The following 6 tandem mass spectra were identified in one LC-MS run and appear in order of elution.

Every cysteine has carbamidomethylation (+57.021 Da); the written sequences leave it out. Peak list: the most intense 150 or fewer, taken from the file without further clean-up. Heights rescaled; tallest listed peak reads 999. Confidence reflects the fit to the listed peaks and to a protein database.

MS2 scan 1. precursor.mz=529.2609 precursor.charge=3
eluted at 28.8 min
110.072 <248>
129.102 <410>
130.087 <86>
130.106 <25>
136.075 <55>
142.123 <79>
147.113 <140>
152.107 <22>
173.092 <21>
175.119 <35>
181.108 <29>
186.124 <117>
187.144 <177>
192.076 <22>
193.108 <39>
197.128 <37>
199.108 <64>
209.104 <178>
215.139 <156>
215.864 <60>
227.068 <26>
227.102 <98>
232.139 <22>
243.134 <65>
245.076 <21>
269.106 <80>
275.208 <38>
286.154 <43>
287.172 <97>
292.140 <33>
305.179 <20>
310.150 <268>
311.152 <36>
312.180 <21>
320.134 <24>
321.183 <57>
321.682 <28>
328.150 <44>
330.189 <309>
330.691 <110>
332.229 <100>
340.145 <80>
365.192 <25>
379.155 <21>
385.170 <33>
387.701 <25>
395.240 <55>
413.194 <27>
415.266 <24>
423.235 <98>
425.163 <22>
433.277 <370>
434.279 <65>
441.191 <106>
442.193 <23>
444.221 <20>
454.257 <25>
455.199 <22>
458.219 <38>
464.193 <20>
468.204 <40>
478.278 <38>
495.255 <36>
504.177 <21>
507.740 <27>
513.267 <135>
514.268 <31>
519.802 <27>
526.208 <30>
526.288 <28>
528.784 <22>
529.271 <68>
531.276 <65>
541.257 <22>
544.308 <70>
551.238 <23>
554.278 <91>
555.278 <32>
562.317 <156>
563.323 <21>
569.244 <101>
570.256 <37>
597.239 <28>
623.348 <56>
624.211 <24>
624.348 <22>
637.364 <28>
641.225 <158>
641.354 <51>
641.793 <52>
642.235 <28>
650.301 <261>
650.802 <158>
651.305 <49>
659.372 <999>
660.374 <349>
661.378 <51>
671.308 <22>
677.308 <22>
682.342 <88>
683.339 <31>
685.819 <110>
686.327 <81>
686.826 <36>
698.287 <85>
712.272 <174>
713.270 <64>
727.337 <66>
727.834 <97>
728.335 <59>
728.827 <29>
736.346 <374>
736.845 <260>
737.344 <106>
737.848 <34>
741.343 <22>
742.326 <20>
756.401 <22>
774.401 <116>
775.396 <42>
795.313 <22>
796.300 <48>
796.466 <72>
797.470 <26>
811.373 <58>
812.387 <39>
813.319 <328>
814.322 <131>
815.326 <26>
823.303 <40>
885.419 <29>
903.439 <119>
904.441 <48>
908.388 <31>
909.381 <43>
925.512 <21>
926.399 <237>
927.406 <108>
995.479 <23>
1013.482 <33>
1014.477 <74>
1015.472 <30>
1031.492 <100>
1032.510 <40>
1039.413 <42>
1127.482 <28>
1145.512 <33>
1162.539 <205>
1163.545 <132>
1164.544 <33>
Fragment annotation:
ion	m/z
immonium H	110.072
y1-H2O	129.102
y1-NH3	130.087
y1-H2O M+1	130.106
y1	147.113
internal TA	173.092
internal AH-CO	181.108
internal GK	186.124
a2	187.144
b2-H2O	197.128
internal PE-CO	199.108
internal AH	209.104
b2	215.139
internal ED-H2O	227.068
internal PE	227.102
internal ED	245.076
internal HM	269.106
y2	275.208
internal TGK	287.172
internal TAH-H2O	292.140
internal TAH	310.150
internal TAH M+1	311.152
y6-H2O^2	321.183
y6-H2O^2 M+1	321.682
internal PET	328.150
y6^2	330.189
y6^2 M+1	330.691
y3	332.229
internal AHM	340.145
internal PETG	385.170
y7^2	387.701
a4	395.240
y4-H2O	415.266
b4	423.235
y4	433.277
y4 M+1	434.279
internal TAHM	441.191
internal TAHM M+1	442.193
internal AHMQ	468.204
internal MQED	504.177
y9-NH3^2	507.740
internal PETGK	513.267
internal PETGK M+1	514.268
internal HMQE	526.208
y5-H2O	544.308
b5	554.278
b5 M+1	555.278
y5	562.317
y5 M+1	563.323
y6-H2O	641.354
y11-NH3^2	641.793
y11^2	650.301
y11^2 M+1	650.802
y11^2 M+2	651.305
y6	659.372
y6 M+1	660.374
y6 M+2	661.378
y12-NH3^2	677.308
b6	682.342
y12^2	685.819
y12^2 M+1	686.327
y12^2 M+2	686.826
y13-H2O^2	727.337
y13-NH3^2	727.834
y13-NH3^2 M+1	728.335
y13^2	736.346
y13^2 M+1	736.845
y13^2 M+2	737.344
y13^2 M+3	737.848
y7	774.401
b7	811.373
y8-H2O	885.419
y8	903.439
y8 M+1	904.441
b8-H2O	908.388
b8-NH3	909.381
b8	926.399
b8 M+1	927.406
y9-H2O	1013.482
y9-NH3	1014.477
y9-NH3 M+1	1015.472
y9	1031.492
y10-NH3	1145.512
y10	1162.539
y10 M+1	1163.545
y10 M+2	1164.544
Ranking:
1) ITAHMQEDPETGKK at M+1 (0.99)
Explained intensity: 76%; From protein: NADH-ubiquinone oxidoreductase, Nqo9 subunit (Nqo9) (nuoI, D8DWN7)

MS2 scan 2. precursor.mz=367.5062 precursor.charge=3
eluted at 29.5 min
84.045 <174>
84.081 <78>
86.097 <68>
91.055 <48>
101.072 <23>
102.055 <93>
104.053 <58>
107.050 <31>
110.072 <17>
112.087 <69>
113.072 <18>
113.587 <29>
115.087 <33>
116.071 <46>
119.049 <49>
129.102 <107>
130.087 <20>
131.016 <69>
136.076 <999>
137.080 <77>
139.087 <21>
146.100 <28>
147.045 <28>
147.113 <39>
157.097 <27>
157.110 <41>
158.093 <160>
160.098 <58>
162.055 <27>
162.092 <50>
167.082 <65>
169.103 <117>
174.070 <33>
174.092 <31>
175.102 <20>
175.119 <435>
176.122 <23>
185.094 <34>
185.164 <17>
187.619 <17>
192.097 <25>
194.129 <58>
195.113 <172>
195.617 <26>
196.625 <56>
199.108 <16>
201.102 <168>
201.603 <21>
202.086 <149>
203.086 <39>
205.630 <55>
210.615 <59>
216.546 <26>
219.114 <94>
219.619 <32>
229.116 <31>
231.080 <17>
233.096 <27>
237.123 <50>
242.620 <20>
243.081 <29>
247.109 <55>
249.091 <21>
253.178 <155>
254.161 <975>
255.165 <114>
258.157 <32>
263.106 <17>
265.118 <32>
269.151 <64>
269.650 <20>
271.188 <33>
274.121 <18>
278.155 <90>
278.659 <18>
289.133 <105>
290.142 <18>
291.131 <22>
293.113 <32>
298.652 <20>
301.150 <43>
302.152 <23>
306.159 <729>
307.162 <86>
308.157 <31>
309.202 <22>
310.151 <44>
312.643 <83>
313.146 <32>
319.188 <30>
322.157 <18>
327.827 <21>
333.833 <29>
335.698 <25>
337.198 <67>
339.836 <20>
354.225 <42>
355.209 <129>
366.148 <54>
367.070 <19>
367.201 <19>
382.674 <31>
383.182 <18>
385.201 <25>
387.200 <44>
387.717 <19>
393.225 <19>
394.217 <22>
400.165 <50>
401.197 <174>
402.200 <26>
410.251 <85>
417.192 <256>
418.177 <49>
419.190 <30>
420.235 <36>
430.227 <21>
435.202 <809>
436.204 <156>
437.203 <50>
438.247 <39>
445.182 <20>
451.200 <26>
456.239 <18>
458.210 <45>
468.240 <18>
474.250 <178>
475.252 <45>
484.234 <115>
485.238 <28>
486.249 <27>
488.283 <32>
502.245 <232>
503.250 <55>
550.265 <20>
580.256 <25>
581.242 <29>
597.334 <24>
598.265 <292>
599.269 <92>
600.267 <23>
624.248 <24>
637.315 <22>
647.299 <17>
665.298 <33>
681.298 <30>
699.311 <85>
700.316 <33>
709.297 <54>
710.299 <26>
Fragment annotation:
ion	m/z
immonium E-H2O	84.045
immonium E	102.055
immonium M	104.053
immonium R-NH3	112.087
immonium Y	136.076
immonium Y M+1	137.080
y1-H2O	157.110
y1-NH3	158.093
y1	175.119
y1 M+1	176.122
b3-H2O^2	192.097
b3^2	201.102
b3^2 M+1	201.603
internal M[+15.9949]T-H2O	231.080
internal TY-CO	237.123
b4-H2O^2	242.620
internal TY-H2O	247.109
internal M[+15.9949]T	249.091
b2	254.161
b2 M+1	255.165
internal TY	265.118
y2-NH3	289.133
internal YE	293.113
y2	306.159
y2 M+1	307.162
b3-CH4SO	337.198
b3-H2O	383.182
b3	401.197
b3 M+1	402.200
y3-H2O	417.192
y3-NH3	418.177
y3	435.202
y3 M+1	436.204
y3 M+2	437.203
b4-CH4SO	438.247
a4	474.250
a4 M+1	475.252
b4-H2O	484.234
b4-H2O M+1	485.238
b4	502.245
b4 M+1	503.250
y4-H2O	580.256
y4-NH3	581.242
y4	598.265
y4 M+1	599.269
y4 M+2	600.267
b5-H2O	647.299
y5-H2O	681.298
y5	699.311
y5 M+1	700.316
Ranking:
1) RPM[+15.9949]TYEMR at M+1 (0.98)
Explained intensity: 65%

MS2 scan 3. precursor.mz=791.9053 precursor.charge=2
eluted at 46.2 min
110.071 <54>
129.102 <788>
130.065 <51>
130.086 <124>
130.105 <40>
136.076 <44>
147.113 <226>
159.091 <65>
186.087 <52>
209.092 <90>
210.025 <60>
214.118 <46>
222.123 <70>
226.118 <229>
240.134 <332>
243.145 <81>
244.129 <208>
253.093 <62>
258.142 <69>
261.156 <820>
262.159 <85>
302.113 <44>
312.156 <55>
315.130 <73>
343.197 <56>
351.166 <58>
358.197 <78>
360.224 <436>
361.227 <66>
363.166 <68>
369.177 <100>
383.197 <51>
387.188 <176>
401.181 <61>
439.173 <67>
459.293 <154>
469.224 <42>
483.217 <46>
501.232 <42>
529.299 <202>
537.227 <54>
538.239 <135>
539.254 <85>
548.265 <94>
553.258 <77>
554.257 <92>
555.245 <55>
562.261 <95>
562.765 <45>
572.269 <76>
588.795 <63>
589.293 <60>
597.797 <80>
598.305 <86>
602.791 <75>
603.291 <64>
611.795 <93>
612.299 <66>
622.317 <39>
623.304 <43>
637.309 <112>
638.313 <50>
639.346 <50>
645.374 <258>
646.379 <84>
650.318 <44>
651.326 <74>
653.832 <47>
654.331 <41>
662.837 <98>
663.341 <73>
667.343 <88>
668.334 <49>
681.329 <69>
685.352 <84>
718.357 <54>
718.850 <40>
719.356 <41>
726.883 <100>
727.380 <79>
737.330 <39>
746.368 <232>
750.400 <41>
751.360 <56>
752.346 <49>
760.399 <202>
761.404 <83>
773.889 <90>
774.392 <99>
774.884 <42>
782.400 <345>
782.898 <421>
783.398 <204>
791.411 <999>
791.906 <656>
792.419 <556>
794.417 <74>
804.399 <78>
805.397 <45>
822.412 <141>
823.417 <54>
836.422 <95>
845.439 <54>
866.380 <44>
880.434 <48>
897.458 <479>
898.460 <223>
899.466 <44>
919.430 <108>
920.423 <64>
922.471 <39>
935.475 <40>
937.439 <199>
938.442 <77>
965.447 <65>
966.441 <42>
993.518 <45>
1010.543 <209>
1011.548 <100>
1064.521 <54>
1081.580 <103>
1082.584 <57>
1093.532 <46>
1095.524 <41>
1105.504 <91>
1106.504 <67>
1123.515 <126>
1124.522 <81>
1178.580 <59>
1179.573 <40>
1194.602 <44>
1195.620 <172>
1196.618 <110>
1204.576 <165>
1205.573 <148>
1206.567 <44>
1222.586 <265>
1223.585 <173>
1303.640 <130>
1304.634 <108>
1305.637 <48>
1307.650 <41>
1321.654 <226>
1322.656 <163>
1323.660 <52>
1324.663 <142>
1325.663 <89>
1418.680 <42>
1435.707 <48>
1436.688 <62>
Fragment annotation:
ion	m/z
immonium H	110.071
y1-H2O	129.102
y1-NH3	130.086
y1-H2O M+1	130.105
y1	147.113
immonium W	159.091
internal NA	186.087
internal VN	214.118
b2-H2O	240.134
y2-H2O	243.145
y2-NH3	244.129
internal HD	253.093
b2	258.142
y2	261.156
y2 M+1	262.159
internal DW	302.113
internal ENA	315.130
y3-NH3	343.197
y3	360.224
y3 M+1	361.227
b3-H2O	369.177
b3	387.188
internal DWV	401.181
internal HDW	439.173
y4	459.293
b8^2	469.224
b4-H2O	483.217
b4	501.232
internal HDWV	538.239
b9-H2O^2	553.258
b5-H2O	554.257
b5-NH3	555.245
b9^2	562.261
b9^2 M+1	562.765
b5	572.269
b10-H2O^2	602.791
b10-H2O^2 M+1	603.291
b10^2	611.795
b10^2 M+1	612.299
y5	645.374
y5 M+1	646.379
y11-H2O^2	653.832
y11-H2O^2 M+1	654.331
y11^2	662.837
y11^2 M+1	663.341
b6-H2O	667.343
b6	685.352
b12^2	718.357
y12^2	726.883
y12^2 M+1	727.380
y6	760.399
y6 M+1	761.404
parent-H2O^2	782.400
parent-NH3^2	782.898
parent-NH3^2 M+1	783.398
a7	794.417
b7-H2O	804.399
b7-H2O M+1	805.397
b7	822.412
b7 M+1	823.417
y7-NH3	880.434
y7	897.458
y7 M+1	898.460
y7 M+2	899.466
b8-H2O	919.430
b8	937.439
b8 M+1	938.442
y8-NH3	993.518
y8	1010.543
y8 M+1	1011.548
y9	1081.580
y9 M+1	1082.584
a9	1095.524
b9-H2O	1105.504
b9-H2O M+1	1106.504
b9	1123.515
b9 M+1	1124.522
y10	1195.620
y10 M+1	1196.618
b10-H2O	1204.576
b10-H2O M+1	1205.573
b10-H2O M+2	1206.567
b10	1222.586
b10 M+1	1223.585
b11-H2O	1303.640
b11-H2O M+1	1304.634
b11-H2O M+2	1305.637
y11-NH3	1307.650
b11	1321.654
b11 M+1	1322.656
b11 M+2	1323.660
y11	1324.663
y11 M+1	1325.663
b12-NH3	1418.680
b12	1435.707
Ranking:
1) EKENAIHDWVVNK at M+1 (0.99)
Explained intensity: 68%; From protein: Peptidyl-prolyl cis-trans isomerase family protein (PBR_2815, D8DZV4)

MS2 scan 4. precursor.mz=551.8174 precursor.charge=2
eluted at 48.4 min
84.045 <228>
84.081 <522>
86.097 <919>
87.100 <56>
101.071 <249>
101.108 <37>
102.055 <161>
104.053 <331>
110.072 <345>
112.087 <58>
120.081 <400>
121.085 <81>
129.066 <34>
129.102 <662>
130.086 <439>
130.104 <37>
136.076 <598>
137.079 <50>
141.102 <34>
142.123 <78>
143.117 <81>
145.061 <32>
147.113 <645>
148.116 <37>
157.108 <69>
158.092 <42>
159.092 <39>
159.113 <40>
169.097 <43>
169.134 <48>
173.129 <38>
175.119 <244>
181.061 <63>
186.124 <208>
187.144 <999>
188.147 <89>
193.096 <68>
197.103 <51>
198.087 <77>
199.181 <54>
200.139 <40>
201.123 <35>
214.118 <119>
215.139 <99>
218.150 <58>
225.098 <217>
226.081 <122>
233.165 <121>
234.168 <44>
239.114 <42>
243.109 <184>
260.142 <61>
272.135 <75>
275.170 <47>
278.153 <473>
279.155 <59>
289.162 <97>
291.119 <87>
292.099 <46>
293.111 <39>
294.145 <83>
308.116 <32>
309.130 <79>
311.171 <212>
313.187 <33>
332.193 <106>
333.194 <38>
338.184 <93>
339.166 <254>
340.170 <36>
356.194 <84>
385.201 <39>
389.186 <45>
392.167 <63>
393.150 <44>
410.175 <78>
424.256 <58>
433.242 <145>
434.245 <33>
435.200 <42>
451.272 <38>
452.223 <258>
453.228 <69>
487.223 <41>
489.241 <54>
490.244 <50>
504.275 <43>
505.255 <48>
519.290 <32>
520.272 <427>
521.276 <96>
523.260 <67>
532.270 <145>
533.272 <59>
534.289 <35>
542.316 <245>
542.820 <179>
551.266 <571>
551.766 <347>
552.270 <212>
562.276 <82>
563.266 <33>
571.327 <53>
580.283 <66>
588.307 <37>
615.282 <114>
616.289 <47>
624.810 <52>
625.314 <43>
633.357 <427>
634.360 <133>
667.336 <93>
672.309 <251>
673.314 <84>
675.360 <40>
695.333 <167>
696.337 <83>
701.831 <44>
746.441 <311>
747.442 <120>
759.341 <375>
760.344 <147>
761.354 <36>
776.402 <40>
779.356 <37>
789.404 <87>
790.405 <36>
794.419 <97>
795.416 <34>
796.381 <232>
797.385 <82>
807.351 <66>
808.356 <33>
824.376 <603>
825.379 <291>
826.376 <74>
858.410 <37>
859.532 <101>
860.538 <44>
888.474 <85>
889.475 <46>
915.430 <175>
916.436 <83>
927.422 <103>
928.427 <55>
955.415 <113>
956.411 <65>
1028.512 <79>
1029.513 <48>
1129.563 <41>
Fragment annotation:
ion	m/z
immonium Q-NH3	84.045
immonium K-NH3	84.081
immonium L/I	86.097
immonium L/I M+1	87.100
a1	101.071
immonium K	101.108
y1-H2O	129.102
y1-NH3	130.086
y1-H2O M+1	130.104
y1	147.113
y1 M+1	148.116
y2-H2O	200.139
y2-NH3	201.123
y2	218.150
b2-H2O	225.098
b2-NH3	226.081
b2	243.109
y3	275.170
y4	332.193
y4 M+1	333.194
b3-H2O	338.184
b3-NH3	339.166
b3-NH3 M+1	340.170
b3	356.194
y5	433.242
y5 M+1	434.245
y6	520.272
y6 M+1	521.276
parent-H2O^2	542.316
parent-H2O^2 M+1	542.820
y7	633.357
y7 M+1	634.360
y8	746.441
y8 M+1	747.442
y9	859.532
y9 M+1	860.538
Ranking:
1) QNILLSTGGAK at M+1 (0.99)
Explained intensity: 36%; From protein: Carbamoyl-phosphate synthase, large subunit (carB, D8DWH5)

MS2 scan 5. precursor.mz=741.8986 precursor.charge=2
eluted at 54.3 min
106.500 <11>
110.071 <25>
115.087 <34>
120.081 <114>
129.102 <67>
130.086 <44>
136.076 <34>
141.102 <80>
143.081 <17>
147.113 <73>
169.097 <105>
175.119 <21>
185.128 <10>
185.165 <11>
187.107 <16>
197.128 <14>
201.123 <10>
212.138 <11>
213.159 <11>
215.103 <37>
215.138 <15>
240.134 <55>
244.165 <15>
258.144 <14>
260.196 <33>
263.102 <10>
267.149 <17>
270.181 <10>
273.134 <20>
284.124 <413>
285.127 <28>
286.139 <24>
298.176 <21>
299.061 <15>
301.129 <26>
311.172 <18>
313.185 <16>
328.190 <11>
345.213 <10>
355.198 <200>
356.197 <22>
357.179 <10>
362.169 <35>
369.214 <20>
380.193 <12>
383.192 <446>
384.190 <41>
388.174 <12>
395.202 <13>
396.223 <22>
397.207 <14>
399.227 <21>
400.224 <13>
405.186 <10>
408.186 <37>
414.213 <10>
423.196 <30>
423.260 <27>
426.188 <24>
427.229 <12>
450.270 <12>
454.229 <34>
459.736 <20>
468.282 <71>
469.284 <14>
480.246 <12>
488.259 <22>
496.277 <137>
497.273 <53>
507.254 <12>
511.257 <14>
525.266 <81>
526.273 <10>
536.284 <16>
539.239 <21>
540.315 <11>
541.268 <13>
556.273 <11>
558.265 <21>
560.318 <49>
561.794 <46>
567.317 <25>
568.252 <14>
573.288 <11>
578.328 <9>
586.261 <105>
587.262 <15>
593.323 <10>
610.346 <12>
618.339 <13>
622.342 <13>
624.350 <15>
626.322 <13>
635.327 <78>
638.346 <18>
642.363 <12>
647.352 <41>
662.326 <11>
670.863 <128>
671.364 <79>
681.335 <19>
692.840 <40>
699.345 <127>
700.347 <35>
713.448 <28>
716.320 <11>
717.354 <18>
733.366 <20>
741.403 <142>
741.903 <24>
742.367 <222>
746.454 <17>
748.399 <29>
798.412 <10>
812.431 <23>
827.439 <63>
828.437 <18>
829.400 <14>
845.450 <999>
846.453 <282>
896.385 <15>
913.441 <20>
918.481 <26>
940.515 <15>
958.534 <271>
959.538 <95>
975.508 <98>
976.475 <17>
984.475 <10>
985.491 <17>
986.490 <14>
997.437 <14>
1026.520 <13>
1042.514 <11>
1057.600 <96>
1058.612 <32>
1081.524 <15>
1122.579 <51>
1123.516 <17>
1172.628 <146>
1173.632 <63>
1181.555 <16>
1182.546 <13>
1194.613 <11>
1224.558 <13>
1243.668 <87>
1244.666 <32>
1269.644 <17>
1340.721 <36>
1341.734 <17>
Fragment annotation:
ion	m/z
immonium H	110.071
a2	115.087
y1-H2O	129.102
y1-NH3	130.086
immonium Y	136.076
internal AP-CO	141.102
b2	143.081
y1	147.113
internal AP	169.097
internal VI-CO	185.165
internal DV-CO	187.107
a3	212.138
internal VI	213.159
internal DV	215.103
b3	240.134
y2	260.196
internal HY-CO	273.134
internal PAD	284.124
internal PAD M+1	285.127
internal ADV	286.139
internal HY	301.129
b4	311.172
internal PADV	383.192
b5-H2O	408.186
internal HYL	414.213
internal PTSH	423.196
y3	423.260
internal PADVI	496.277
a6	497.273
b6-H2O	507.254
b6	525.266
b6 M+1	526.273
y4	560.318
internal PTSHY	586.261
internal PTSHY M+1	587.262
y11^2	622.342
b7	638.346
y5	647.352
y12^2	670.863
y12^2 M+1	671.364
internal PTSHYL	699.345
internal PTSHYL M+1	700.347
parent^2	741.903
y6	748.399
y7-H2O	827.439
y7-H2O M+1	828.437
y7	845.450
y7 M+1	846.453
y8-H2O	940.515
y8	958.534
y8 M+1	959.538
y9	1057.600
y9 M+1	1058.612
y10	1172.628
y10 M+1	1173.632
y11	1243.668
y11 M+1	1244.666
y12	1340.721
y12 M+1	1341.734
Ranking:
1) AAPADVIPTSHYLK (0.99)
Error: -3.5 ppm; Explained intensity: 68%; From protein: Uncharacterized protein (PBR_0434, D8DUF4)

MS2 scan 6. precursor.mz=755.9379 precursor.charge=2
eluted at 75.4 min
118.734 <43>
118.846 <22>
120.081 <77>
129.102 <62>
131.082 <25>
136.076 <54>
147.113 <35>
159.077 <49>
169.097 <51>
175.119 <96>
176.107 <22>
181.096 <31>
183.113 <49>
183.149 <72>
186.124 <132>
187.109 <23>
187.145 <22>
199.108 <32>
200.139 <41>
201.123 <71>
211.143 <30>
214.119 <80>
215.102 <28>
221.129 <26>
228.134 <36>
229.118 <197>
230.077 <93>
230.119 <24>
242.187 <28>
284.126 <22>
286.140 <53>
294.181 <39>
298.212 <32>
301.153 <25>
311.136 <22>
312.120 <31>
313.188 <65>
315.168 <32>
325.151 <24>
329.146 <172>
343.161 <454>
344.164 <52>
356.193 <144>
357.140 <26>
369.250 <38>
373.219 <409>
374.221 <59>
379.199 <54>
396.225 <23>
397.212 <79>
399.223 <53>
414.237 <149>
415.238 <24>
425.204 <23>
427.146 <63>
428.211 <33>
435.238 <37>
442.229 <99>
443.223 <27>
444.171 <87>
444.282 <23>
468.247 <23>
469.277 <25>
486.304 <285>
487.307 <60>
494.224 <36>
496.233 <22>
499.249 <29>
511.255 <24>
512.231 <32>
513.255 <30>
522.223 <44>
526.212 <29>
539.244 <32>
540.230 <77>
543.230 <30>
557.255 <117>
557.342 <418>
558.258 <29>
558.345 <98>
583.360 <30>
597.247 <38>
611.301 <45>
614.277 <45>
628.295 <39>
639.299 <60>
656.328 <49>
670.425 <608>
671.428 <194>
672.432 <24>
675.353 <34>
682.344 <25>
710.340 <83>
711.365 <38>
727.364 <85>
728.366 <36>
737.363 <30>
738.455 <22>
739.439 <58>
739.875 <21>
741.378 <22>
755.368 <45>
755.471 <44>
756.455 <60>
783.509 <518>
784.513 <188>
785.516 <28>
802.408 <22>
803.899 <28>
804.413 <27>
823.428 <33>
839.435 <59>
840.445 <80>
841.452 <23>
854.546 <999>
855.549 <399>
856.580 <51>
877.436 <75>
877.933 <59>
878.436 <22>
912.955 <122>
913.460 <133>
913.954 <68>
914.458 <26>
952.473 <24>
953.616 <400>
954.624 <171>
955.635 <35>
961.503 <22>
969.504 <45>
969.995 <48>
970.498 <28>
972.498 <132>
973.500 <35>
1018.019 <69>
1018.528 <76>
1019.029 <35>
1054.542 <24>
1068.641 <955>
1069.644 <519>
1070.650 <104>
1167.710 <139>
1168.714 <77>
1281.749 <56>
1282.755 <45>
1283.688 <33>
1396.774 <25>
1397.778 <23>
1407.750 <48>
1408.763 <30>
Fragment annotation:
ion	m/z
y1	175.119
internal PT-H2O	181.096
internal LP-CO	183.149
internal NV-CO	186.124
internal VD-CO	187.109
internal PT	199.108
a2	201.123
internal LP	211.143
internal NV	214.119
internal VD	215.102
b2	229.118
internal DN	230.077
internal DVA	286.140
internal AIL	298.212
a3	315.168
b3-H2O	325.151
internal DNV	329.146
b3	343.161
b3 M+1	344.164
y3-NH3	356.193
internal AILA	369.250
y3	373.219
y3 M+1	374.221
internal DVAI	399.223
a4	414.237
a4 M+1	415.238
b4-NH3	425.204
internal NVDV	428.211
b4	442.229
internal DNVD	444.171
y4-NH3	469.277
y4	486.304
y4 M+1	487.307
b5-H2O	539.244
b5-NH3	540.230
b5	557.255
y5	557.342
b5 M+1	558.258
y5 M+1	558.345
b6-NH3	639.299
b6	656.328
y6	670.425
y6 M+1	671.428
y6 M+2	672.432
b7-NH3	710.340
b7	727.364
b7 M+1	728.366
y7	783.509
y7 M+1	784.513
y7 M+2	785.516
b8	840.445
b8 M+1	841.452
y8	854.546
y8 M+1	855.549
y9	953.616
y9 M+1	954.624
y9 M+2	955.635
y10	1068.641
y10 M+1	1069.644
y10 M+2	1070.650
y11	1167.710
y11 M+1	1168.714
y12	1281.749
y12 M+1	1282.755
y13	1396.774
y13 M+1	1397.778
Ranking:
1) LDNVDVAILALPTR at M+1 (0.99)
Explained intensity: 74%; From protein: Meso-diaminopimelate D-dehydrogenase (PBR_1759, D8DYD8)

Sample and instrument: Derived from Segatella baroniae B14. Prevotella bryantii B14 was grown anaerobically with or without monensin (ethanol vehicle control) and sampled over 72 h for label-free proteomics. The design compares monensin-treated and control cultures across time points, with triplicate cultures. The sample was digested using trypsin. Instrument used: Q Exactive HF. Fragmentation used: HCD.